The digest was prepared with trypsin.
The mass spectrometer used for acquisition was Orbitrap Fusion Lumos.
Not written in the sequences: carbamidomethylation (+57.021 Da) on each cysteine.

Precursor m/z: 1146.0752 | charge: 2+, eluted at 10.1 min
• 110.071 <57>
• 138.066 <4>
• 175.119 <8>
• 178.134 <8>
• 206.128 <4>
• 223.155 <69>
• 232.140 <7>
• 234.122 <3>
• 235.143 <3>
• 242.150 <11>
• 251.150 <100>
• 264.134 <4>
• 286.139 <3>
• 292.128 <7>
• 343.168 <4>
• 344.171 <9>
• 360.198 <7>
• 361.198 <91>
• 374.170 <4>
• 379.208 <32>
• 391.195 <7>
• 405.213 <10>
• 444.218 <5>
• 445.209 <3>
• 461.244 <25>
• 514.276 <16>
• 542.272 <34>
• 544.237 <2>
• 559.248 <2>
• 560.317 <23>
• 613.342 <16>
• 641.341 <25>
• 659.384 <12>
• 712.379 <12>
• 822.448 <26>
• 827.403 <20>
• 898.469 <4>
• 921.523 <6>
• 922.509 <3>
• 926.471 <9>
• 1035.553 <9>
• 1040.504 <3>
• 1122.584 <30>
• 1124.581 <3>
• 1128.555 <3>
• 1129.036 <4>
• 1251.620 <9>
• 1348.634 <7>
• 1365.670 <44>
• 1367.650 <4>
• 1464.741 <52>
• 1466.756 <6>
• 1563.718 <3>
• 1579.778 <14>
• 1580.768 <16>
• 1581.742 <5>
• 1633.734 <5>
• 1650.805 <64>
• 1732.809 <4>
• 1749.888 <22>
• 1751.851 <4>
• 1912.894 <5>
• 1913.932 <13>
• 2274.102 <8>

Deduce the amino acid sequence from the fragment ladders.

The 2+ precursor ion, m/z 1146.0752, has neutral mass 2290.136 Da.

The y-ion series, read from the C-terminus, with a start of 19.018 (water plus a proton):
y1 175.119: +156.101 = R
y2 232.140: +57.021 = G
y3 360.198: +128.058 = Q
y4 461.244: +101.046 = T
y5 560.317: +99.073 = V
y6 659.384: +99.067 = V
y7 822.448: +163.064 = Y
y8 921.523: +99.075 = V
y9 1035.553: +114.030 = N
y10 1122.584: +87.031 = S
y11 1251.620: +129.036 = E
y12 1365.670: +114.050 = N
y13 1464.741: +99.071 = V
y14 1579.778: +115.037 = D
y15 1650.805: +71.027 = A
y16 1749.888: +99.083 = V
Taking the last y ion from MH+ leaves 541.26 = a stretch that the mass alone does not identify

We read the b series from the N-terminus, starting from a proton (1.007):
b2 251.150: +250.143 = perhaps H + L/I (order unknown)
b3 379.208: +128.058 = Q
b4 542.272: +163.064 = Y
b5 641.341: +99.069 = V
b6 712.379: +71.038 = A
b7 827.403: +115.024 = D
b8 926.471: +99.068 = V
b9 1040.504: +114.033 = N

Reading, N- to C-terminus: <gap 250.143>QYVADVNESNVYVVTQGR (unresolved stretches are given as masses).

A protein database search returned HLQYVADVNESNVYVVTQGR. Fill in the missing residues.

The gap of 250.143 is HL, calculated 250.143.
The peptide's calculated mass is 2290.134 Da.

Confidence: 99%
Annotation: Imm-H = 110.071; y1 = 175.119; a2 = 223.155; y2 = 232.140; int. LQ = 242.150; b2 = 251.150; int. QY-CO = 264.134; int. VAD = 286.139; int. QY = 292.128; y3-NH3 = 343.168; y3 = 360.198; b3-H2O = 361.198; b3 = 379.208; int. QYV = 391.195; int. LQY = 405.213; y4-NH3 = 444.218; y4 = 461.244; a4 = 514.276; b4 = 542.272; y5 = 560.317; a5 = 613.342; b5 = 641.341; y6 = 659.384; b6 = 712.379; y7 = 822.448; b7 = 827.403; y8 = 921.523; b8 = 926.471; y9 = 1035.553; b9 = 1040.504; y10 = 1122.584; y11 = 1251.620; y12-NH3 = 1348.634; y12 = 1365.670; y13 = 1464.741; y14 = 1579.778; y14 isotope = 1580.768; y15 = 1650.805; y16 = 1749.888; b17-H2O = 1913.932